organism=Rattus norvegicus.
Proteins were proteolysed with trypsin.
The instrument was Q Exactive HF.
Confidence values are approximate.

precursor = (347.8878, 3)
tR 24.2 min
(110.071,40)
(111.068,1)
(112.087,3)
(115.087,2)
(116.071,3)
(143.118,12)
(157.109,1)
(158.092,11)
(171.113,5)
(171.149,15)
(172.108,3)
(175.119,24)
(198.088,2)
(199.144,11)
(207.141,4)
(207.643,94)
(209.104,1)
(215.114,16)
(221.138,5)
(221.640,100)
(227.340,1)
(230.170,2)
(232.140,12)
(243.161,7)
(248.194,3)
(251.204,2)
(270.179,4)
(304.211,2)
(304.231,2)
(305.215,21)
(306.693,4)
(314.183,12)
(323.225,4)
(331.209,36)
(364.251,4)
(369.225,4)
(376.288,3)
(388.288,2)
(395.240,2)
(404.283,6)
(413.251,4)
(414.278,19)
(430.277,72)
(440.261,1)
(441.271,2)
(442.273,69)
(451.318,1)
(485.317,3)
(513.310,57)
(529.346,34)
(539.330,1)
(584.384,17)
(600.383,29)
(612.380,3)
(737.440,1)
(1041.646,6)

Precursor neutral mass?
Neutral mass = 3 × (m/z − 1.00728) = 1040.642 Da.

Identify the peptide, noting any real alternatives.
(+304.21)-HAVVVGR
Match confidence: near certain, 99%
Other possibilities: none

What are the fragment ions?
- y_1, 175.119
- y_2, 232.140
- y_3, 331.209
- y_4, 430.277
- y_5, 529.346
- y_6, 600.383
- b_1, 442.273
- b_1^2, 221.640
- b_2, 513.310
- b_3, 612.380
- b_3^2, 306.693
- y_1-18, 157.109
- y_1-17, 158.092
- y_2-17, 215.114
- y_3-17, 314.183
- y_4-17, 413.251
- a_1, 414.278
- a_2, 485.317
- a_3, 584.384
- prec, 1041.646
- int(AV-28), 143.118
- int(AV), 171.113
- int(VV-28), 171.149
- int(VV), 199.144
- int(AVV), 270.179
- imm(H), 110.071
- imm(R-17), 112.087
- intact tag, 305.215

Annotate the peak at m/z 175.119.
Peak m/z 175.119 -> y_1: the last residue (R), charge 1+.

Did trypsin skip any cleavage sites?
Zero.

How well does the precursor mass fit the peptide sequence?
Compared with the calculated m/z (347.8878), the error amounts to 0.0 ppm.